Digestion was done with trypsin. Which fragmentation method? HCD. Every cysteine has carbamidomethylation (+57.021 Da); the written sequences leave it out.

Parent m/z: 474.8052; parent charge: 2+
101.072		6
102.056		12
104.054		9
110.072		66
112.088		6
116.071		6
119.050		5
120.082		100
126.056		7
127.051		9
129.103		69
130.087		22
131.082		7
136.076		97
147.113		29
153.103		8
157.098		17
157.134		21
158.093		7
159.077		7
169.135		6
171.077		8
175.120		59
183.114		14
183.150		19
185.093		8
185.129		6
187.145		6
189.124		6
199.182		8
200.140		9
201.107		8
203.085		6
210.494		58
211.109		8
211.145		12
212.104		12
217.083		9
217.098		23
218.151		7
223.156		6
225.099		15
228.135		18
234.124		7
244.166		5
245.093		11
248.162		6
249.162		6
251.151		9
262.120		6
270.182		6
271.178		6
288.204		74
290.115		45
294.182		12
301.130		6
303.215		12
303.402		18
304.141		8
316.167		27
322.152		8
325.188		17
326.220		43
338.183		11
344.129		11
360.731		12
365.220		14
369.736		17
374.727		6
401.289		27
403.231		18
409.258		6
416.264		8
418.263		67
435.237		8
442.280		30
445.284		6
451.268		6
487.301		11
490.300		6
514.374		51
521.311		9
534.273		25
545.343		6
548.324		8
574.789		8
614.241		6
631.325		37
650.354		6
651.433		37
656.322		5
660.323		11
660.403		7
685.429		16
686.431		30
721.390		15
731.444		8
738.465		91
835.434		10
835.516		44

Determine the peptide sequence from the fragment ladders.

Precursor m/z 474.8052, charge 2+, neutral mass 947.596 Da.

Take water plus a proton (19.018) as the start and read the y series from the C-terminus:
y1 175.120: +156.102 = R
y2 288.204: +113.084 = L/I
y3 401.289: +113.085 = L/I
y4 514.374: +113.085 = L/I
y5 651.433: +137.059 = H
y6 738.465: +87.032 = S
y7 835.516: +97.051 = P
From the last y ion up to MH+: 113.09 = L/I

b series, read from the N-terminus, beginning at a proton (1.007):
b2 211.145: +210.138 = a gap, perhaps L/I + P
b4 435.237: +224.092 = a gap, perhaps H + S
b5 548.324: +113.087 = L/I
End of the b ladder to MH+ - H2O: 382.27 = an unassigned stretch

The match is the peptide LPSHLILR. Its calculated mass is 947.592 Da. The mass differences alone cannot distinguish L from I.

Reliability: confident
Assignments: y6 at 738.465; y2 at 288.204; y7^2 at 418.263; imm. H at 110.072; y1 at 175.120; y4 at 514.374; y7 at 835.516; y5^2 at 326.220; y5 at 651.433; y3 at 401.289; a2 at 183.150; y6^2 at 369.736; b2 at 211.145; y6-H2O^2 at 360.731; int(SHL) at 338.183; int(PSH) at 322.152; b5 at 548.324; int(PSH-H2O) at 304.141; b4 at 435.237; y1-NH3 at 158.093; y7-H2O^2 at 409.258; y2-NH3 at 271.178; a3 at 270.182; imm. R-NH3 at 112.088; int(SHLI) at 451.268
Apparently also in the isolation window: LNAEGVFAK (2+), giving y1 at 147.113; y2 at 218.151; b2 at 228.135; y3 at 365.220; y5 at 521.311; y6 at 650.354; y7 at 721.390; y8 at 835.434